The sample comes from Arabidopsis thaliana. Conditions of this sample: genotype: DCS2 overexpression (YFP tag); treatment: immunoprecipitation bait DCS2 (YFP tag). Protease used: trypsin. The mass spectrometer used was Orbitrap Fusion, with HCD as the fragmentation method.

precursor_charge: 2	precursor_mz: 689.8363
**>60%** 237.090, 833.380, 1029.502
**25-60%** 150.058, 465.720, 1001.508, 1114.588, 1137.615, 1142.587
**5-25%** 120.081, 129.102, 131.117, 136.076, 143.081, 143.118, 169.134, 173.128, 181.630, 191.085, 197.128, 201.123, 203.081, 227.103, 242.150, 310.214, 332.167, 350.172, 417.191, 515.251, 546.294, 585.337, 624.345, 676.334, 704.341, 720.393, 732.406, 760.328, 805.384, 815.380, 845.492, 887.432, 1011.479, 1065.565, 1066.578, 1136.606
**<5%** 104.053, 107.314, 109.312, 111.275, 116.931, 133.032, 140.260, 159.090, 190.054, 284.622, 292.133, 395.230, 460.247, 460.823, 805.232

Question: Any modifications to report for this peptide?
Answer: No, nothing to report.

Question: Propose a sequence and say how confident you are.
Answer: GIDRDFEPVLSM, 0.99

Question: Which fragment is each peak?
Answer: y1 at 150.058; y2 at 237.090; y3 at 350.172; y5 at 546.294; b6 at 704.341; b7 at 833.380; b7(2+) at 417.191; b8(2+) at 465.720; b9 at 1029.502; b9(2+) at 515.251; b10 at 1142.587; y3-18 at 332.167; b7-18 at 815.380; b9-18 at 1011.479; a2 at 143.118; a7 at 805.384; a9 at 1001.508; a10 at 1114.588; internal PV-28 at 169.134; internal LS-28 at 173.128; internal PV at 197.128; internal LS at 201.123; internal EP at 227.103; internal PVL at 310.214; imm M at 104.053; imm F at 120.081

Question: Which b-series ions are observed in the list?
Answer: b6, b7, b8, b9 and b10.

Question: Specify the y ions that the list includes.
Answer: y1, y2, y3 and y5.

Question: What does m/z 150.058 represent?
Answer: Ion: y1. m/z: 150.058. Corresponds to the last residue (M), charge 1+.

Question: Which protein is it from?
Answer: Photosystem II CP43 reaction center protein (psbC, P56778), residues 458 to 469.